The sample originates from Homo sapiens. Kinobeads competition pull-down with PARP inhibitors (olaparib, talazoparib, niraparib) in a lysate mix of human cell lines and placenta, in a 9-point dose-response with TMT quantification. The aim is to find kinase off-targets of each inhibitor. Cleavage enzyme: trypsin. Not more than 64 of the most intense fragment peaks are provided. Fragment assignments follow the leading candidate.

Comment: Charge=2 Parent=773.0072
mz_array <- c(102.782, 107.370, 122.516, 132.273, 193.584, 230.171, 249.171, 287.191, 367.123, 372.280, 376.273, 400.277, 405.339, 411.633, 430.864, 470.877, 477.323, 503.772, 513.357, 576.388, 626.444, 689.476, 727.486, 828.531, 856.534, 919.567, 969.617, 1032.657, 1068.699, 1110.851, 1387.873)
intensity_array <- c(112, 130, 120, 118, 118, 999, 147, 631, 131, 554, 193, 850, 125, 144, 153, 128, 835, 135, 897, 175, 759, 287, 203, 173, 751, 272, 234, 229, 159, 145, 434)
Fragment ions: 230.17 -> intact tag | 287.19 -> b1 | 372.28 -> a2 | 376.27 -> y1 | 400.28 -> b2 | 477.32 -> y2 | 513.36 -> b3 | 576.39 -> y3 | 626.44 -> b4 | 689.48 -> y4 | 727.49 -> b5 | 856.53 -> b6 | 919.57 -> y6 | 969.62 -> b7 | 1032.66 -> y7 | 1068.70 -> b8
Assignment: [TMT6plex]-GILLTELVTK[TMT6plex]
Estimated probability: 99%
Formula: C66[13C]8H131N13[15N]2O19; Share of listed intensity explained: 78%; Bonds covered: 9 of 9; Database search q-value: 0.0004; Protein match: Tyrosine-protein kinase Fyn (FYN, P06241); Neutral mass: 1544.000 Da; Cleavage: one end was not made by the enzyme